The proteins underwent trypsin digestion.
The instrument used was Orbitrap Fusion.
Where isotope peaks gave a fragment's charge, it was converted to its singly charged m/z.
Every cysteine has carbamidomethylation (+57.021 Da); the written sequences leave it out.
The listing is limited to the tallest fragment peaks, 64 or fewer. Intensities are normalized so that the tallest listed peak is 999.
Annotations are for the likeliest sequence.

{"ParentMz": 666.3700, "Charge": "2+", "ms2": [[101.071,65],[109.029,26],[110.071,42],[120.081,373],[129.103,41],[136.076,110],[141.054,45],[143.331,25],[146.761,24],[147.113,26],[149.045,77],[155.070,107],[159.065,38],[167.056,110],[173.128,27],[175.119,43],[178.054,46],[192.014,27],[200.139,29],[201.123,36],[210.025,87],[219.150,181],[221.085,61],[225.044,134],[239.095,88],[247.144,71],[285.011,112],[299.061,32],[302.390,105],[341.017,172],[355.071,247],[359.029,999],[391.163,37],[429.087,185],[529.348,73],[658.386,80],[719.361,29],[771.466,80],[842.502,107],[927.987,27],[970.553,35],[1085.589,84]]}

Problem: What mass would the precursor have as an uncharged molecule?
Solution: 1330.725 Da, from (m/z − 1.00728) × 2.

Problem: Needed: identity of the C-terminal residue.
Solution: Arginine, symbol R.

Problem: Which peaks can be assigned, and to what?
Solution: 101.071 imm Q, 120.081 imm F, 175.119 y1, 219.150 a2, 247.144 b2, 529.348 y5, 658.386 y6, 771.466 y7, 842.502 y8, 970.553 y9, 1085.589 y10

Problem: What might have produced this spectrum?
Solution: VFDQALELLAGR
Confidence in the match: 0.99